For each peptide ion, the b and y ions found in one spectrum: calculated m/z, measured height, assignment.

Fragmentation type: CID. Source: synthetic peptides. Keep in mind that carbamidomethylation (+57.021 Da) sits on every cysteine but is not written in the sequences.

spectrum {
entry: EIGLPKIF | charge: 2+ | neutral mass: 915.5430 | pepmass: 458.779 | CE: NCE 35
166.086|140[y1] 243.134|50[b2] 279.170|10[y2] 337.715|10[y6²⁺] 376.239|70[b7²⁺] 394.257|20[y7²⁺]
407.265|20[y3] 413.239|90[b4] 504.318|999[y4] 510.292|10[b5] 674.424|150[y6] 751.471|90[b7]
}

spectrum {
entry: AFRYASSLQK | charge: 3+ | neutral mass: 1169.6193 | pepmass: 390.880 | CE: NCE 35
147.113|129[y1] 219.113|161[b2] 238.147|226[y4²⁺] 269.642|32[b4²⁺] 275.171|97[y2] 281.663|387[y5²⁺]
305.161|774[b5²⁺] 317.182|32[y6²⁺] 348.677|483[b6²⁺] 375.214|193[b3] 448.735|64[b8²⁺] 475.287|741[y4]
476.764|902[y8²⁺] 512.764|97[b9²⁺] 538.277|129[b4] 550.298|644[y9²⁺] 562.320|999[y5] 609.314|354[b5]
633.357|64[y6] 696.346|129[b6]
}

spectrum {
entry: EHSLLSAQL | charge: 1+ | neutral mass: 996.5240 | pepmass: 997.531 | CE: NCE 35
354.141|20[b3] 467.225|50[b4] 531.314|60[y5] 580.309|320[b5] 644.398|60[y6] 667.341|180[b6]
731.430|80[y7] 738.378|480[b7] 866.437|999[b8] 868.489|60[y8]
}

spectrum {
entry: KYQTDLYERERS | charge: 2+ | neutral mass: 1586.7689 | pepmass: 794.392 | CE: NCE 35
262.151|50[y2] 292.166|70[b2] 375.195|30[b6²⁺] 391.194|50[y3] 420.224|30[b3] 456.727|30[b7²⁺]
476.746|110[y7²⁺] 521.272|30[b4] 534.259|20[y8²⁺] 547.295|110[y4] 584.783|50[y9²⁺] 599.299|30[b9²⁺]
636.299|519[b5] 648.813|80[y10²⁺] 663.820|40[b10²⁺] 676.337|90[y5] 730.344|250[y11²⁺] 741.870|999[b11²⁺]
749.383|30[b6]
}

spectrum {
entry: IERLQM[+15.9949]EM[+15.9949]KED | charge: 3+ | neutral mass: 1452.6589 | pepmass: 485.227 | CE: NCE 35
200.121|129[b3²⁺] 243.134|145[b2] 263.087|32[y2] 320.692|161[b5²⁺] 334.134|32[y5²⁺] 391.182|64[y3]
394.210|129[b6²⁺] 399.235|81[b3] 407.652|161[y6²⁺] 458.731|483[b7²⁺] 471.681|48[y7²⁺] 512.319|129[b4]
528.223|48[y8²⁺] 532.249|48[b8²⁺] 538.218|129[y4] 596.297|113[b9²⁺] 606.273|999[y9²⁺] 640.378|161[b5]
660.818|516[b10²⁺] 667.260|113[y5] 670.795|661[y10²⁺] 814.296|113[y6]
}

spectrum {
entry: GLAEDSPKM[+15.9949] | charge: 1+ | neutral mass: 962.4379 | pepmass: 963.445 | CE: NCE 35
294.148|60[y2] 391.201|330[y3] 478.233|210[y4] 486.219|20[b5] 573.251|90[b6] 593.260|130[y5]
670.304|40[b7] 722.303|90[y6] 793.340|140[y7] 798.399|999[b8]
}

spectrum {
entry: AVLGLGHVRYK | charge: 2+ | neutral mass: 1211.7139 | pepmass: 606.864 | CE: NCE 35
284.197|30[b3] 310.176|80[y2] 341.218|130[b4] 351.706|10[y5²⁺] 380.217|50[y6²⁺] 436.759|100[y7²⁺]
452.280|120[b9²⁺] 454.302|40[b5] 465.269|340[y8²⁺] 466.277|200[y3] 511.324|30[b6] 521.811|999[y9²⁺]
533.811|110[b10²⁺] 565.346|170[y4] 571.346|100[y10²⁺] 648.383|100[b7] 702.405|210[y5] 747.451|110[b8]
759.426|609[y6] 872.510|100[y7] 903.552|110[b9] 929.532|260[y8] 1042.616|110[y9] 1066.616|40[b10]
}

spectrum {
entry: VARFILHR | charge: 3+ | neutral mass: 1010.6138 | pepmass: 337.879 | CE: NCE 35
156.593|96[y2²⁺] 171.113|36[b2] 175.119|144[y1] 213.135|132[y3²⁺] 269.677|24[y4²⁺] 294.187|120[b5²⁺]
312.178|626[y2] 327.214|48[b3] 350.729|12[b6²⁺] 419.258|72[b7²⁺] 421.261|217[y6²⁺] 425.262|566[y3]
456.780|999[y7²⁺] 474.282|60[b4] 538.346|12[y4] 587.366|241[b5] 700.450|36[b6]
}

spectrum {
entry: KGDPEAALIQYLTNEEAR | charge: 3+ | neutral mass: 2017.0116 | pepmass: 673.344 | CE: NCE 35
246.156|100[y2] 301.151|40[b3] 335.164|20[b7²⁺] 360.170|30[y6²⁺] 375.199|120[y3] 391.706|120[b8²⁺]
416.712|70[y7²⁺] 448.248|200[b9²⁺] 498.243|150[y8²⁺] 504.241|200[y4] 512.277|300[b10²⁺] 527.246|20[b5]
562.273|180[y9²⁺] 593.809|709[b11²⁺] 598.283|60[b6] 618.284|549[y5] 618.815|190[y10²⁺] 650.351|579[b12²⁺]
700.875|739[b13²⁺] 710.875|20[y12²⁺] 719.332|999[y6] 757.896|70[b14²⁺] 782.404|500[b8] 822.417|290[b15²⁺]
832.416|420[y7] 859.441|30[y15²⁺] 886.939|430[b16²⁺] 895.488|270[b9] 922.457|400[b17²⁺] 945.466|30[y17²⁺]
995.479|350[y8] 1023.547|280[b10] 1123.538|100[y9] 1186.610|150[b11] 1299.694|20[b12]
}

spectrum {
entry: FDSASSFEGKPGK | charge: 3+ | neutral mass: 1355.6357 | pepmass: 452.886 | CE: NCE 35
243.655|30[y5²⁺] 263.103|370[b2] 301.187|40[y3] 350.135|40[b3] 381.711|30[y7²⁺] 421.172|30[b4]
425.227|100[y8²⁺] 429.282|20[y4] 468.743|320[y9²⁺] 486.303|80[y5] 504.261|180[y10²⁺] 528.735|10[b10²⁺]
547.777|999[y11²⁺] 577.262|30[b11²⁺] 595.236|40[b6] 605.772|430[b12²⁺] 615.346|50[y6] 762.414|10[y7]
}

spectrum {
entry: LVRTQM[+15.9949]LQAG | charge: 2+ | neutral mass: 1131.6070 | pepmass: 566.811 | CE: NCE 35
213.160|20[b2] 275.135|40[y3] 369.261|100[b3] 388.219|30[y4] 429.747|90[b7²⁺] 470.309|30[b4]
493.776|959[b8²⁺] 510.269|20[y9²⁺] 529.295|999[b9²⁺] 535.254|100[y5] 598.367|50[b5] 745.403|100[b6]
764.361|60[y7] 858.487|170[b7] 920.462|60[y8] 986.545|80[b8]
}

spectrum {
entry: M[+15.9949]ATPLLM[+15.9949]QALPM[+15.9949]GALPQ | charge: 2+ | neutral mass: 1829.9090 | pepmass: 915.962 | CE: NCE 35
320.127|10[b3] 357.213|50[y3] 530.264|10[b5] 643.348|40[b6] 729.360|999[y7] 790.384|50[b7]
842.444|170[y8] 989.479|110[b9] 1041.540|60[y10] 1102.563|809[b10] 1188.575|70[y11] 1301.659|40[y12]
1346.652|20[b12] 1474.710|90[b14] 1511.796|50[y14] 1587.794|619[b15]
}

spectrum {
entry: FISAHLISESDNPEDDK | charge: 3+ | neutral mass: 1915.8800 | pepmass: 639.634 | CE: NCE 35
261.160|70[b2] 262.140|60[y2] 302.135|40[y5²⁺] 348.192|10[b3] 359.156|30[y6²⁺] 377.167|30[y3]
391.732|30[b7²⁺] 416.670|10[y7²⁺] 419.229|20[b4] 435.248|20[b8²⁺] 460.186|50[y8²⁺] 499.769|80[b9²⁺]
506.209|20[y4] 524.707|20[y9²⁺] 543.285|80[b10²⁺] 556.288|20[b5] 568.223|70[y10²⁺] 600.798|220[b11²⁺]
603.262|340[y5] 624.765|60[y11²⁺] 657.820|180[b12²⁺] 669.372|50[b6] 681.307|20[y12²⁺] 706.346|20[b13²⁺]
717.305|160[y6] 749.836|40[y13²⁺] 770.868|30[b14²⁺] 782.456|160[b7] 785.355|40[y14²⁺] 828.871|999[y15²⁺]
832.332|100[y7] 869.488|50[b8] 885.413|90[y16²⁺] 919.364|140[y8] 998.531|70[b9] 1048.406|30[y9]
1085.563|20[b10] 1135.439|60[y10] 1200.589|20[b11] 1314.632|20[b12]
}

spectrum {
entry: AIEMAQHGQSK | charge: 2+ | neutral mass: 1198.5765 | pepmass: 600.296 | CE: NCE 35
185.128|130[b2] 234.145|170[y2] 314.171|250[b3] 342.675|20[y6²⁺] 362.203|50[y3] 378.193|30[y7²⁺]
391.187|10[b7²⁺] 419.225|420[y4] 419.697|60[b8²⁺] 443.714|300[y8²⁺] 445.212|80[b4] 483.727|10[b9²⁺]
508.235|999[y9²⁺] 516.249|150[b5] 527.243|60[b10²⁺] 556.284|539[y5] 564.777|170[y10²⁺] 644.307|80[b6]
684.342|230[y6] 755.379|629[y7] 781.366|280[b7] 838.388|120[b8] 886.420|519[y8] 966.446|450[b9]
1015.463|559[y9] 1053.478|180[b10]
}